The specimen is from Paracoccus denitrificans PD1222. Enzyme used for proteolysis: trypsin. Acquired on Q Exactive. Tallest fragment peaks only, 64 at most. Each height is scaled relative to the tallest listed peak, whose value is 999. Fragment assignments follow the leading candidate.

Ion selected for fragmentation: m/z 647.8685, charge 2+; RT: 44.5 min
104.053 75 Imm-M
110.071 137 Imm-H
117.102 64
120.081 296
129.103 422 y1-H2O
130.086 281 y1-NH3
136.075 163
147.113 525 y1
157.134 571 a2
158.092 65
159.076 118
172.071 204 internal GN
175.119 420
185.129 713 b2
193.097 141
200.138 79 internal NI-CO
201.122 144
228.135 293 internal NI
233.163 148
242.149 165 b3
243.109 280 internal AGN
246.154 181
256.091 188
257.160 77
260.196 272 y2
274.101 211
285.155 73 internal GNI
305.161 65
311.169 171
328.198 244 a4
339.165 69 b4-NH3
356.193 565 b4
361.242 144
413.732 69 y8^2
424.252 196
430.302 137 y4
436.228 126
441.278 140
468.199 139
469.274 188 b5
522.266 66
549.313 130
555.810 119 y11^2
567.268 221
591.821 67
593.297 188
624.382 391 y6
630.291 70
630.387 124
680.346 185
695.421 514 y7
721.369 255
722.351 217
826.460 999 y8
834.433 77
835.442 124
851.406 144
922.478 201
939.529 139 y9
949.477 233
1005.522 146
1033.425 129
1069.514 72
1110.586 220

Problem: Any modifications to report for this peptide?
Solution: No, nothing to report.

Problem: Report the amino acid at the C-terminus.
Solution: That is lysine (K).

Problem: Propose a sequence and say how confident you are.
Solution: LAGNIMAGHAVIK, 99%

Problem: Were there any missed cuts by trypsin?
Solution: None.

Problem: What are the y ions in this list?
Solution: y1, y2, y4, y6, y7, y8, y9 and y11.